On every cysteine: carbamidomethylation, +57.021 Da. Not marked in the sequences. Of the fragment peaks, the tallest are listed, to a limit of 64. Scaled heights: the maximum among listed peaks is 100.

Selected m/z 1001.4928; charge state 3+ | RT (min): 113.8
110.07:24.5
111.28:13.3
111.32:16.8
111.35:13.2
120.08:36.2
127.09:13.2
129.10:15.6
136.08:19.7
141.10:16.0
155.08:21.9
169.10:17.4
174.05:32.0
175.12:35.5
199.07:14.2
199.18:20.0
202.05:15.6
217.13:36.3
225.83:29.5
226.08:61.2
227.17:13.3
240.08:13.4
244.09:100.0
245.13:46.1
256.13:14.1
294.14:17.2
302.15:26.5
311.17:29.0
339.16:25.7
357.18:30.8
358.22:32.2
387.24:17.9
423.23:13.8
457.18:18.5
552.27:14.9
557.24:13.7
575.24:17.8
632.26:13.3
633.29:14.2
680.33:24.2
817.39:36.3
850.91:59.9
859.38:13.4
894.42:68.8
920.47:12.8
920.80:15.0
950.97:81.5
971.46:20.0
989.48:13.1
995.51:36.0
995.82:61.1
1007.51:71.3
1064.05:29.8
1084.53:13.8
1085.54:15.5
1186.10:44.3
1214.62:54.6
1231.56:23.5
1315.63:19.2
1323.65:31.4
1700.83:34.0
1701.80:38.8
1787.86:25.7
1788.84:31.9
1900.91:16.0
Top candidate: ENIW[Dioxidation]GPFLIISPASTLNNWHQEFTR (good)
PTMs: dioxidation on W4
Molecular formula: C138H200N36O40
Calculated mass: 3001.4723 Da
Error: -5.2 ppm
Share of listed intensity explained: 69%
Protein's organism: Homo sapiens
Order not shown by the fragments: E1-N2, P6-F7, P12-L16, N17-W19, F23-T24
Annotation: {"imm H": 110.07, "imm F": 120.08, "internal GP-CO": 127.09, "internal PA-CO": 141.10, "internal GP": 155.08, "internal PA": 169.10, "y1": 175.12, "internal LI-CO": 199.18, "internal PF-CO": 217.13, "b2-H2O": 226.08, "internal LI": 227.17, "b2": 244.09, "internal PF": 245.13, "internal SPA": 256.13, "internal GPF": 302.15, "b3-H2O": 339.16, "b3": 357.18, "y3": 423.23, "y4": 552.27, "b4-H2O": 557.24, "b4": 575.24, "b5": 632.26, "y5": 680.33, "y6": 817.39, "y14²⁺": 850.91, "y15²⁺": 894.42, "y16²⁺": 950.97, "b8-H2O": 971.46, "b8": 989.48, "prec-NH3³⁺": 995.82, "y17²⁺": 1007.51, "y18²⁺": 1064.05, "y20²⁺": 1186.10, "y21²⁺": 1214.62, "y9": 1231.56, "y22²⁺": 1323.65, "y16": 1900.91}

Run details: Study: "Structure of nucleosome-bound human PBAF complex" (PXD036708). Sampled organism(s): Homo sapiens. Recorded for this sample: strain: Expi293F; material: purified recombinant PBAF complex bound to acetylated nucleosome; treatment: DSS cross-linking with ADP-BeF3. The enzyme used for digestion was trypsin. Fragment spectra were generated by HCD and measured on Q Exactive.